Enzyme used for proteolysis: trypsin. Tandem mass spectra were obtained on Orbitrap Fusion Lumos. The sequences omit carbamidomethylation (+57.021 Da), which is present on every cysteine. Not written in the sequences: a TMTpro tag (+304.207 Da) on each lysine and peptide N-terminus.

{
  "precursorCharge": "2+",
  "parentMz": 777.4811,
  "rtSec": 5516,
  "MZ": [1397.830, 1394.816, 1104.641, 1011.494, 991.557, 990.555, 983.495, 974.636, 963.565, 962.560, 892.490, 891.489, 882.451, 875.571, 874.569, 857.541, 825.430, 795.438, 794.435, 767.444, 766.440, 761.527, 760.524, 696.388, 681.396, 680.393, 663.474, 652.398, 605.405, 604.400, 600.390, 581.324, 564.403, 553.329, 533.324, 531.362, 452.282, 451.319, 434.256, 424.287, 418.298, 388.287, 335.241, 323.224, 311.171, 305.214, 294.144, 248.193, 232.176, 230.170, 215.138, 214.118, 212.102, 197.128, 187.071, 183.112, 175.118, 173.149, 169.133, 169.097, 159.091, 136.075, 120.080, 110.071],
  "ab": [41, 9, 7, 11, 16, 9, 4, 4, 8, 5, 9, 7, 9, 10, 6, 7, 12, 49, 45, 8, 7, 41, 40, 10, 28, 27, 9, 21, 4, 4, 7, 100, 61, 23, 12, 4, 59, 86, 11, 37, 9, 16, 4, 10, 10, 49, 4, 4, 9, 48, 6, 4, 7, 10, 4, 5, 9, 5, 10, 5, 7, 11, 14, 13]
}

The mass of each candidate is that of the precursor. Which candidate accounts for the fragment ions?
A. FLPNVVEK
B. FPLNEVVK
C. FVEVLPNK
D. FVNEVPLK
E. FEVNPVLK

E
Matches (b and y ions) = 2 for A, 2 for B, 4 for C, 6 for D and 11 for E.

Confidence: 0.99
Annotation: 581.324 (b2); 451.319 (y1); 564.403 (y2); 452.282 (b1); 305.214 (whole tag); 794.435 (b4); 760.524 (y4); 424.287 (a1); 680.393 (b3); 553.329 (a2); 652.398 (a3); 120.080 (imm F); 311.171 (internal VNP); 197.128 (internal PV); 169.133 (internal PV-CO); 990.555 (b6); 663.474 (y3); 766.440 (a4); 891.489 (b5); 212.102 (internal NP); 857.541 (y5-NH3); 874.569 (y5); 962.560 (a6); 214.118 (internal VN)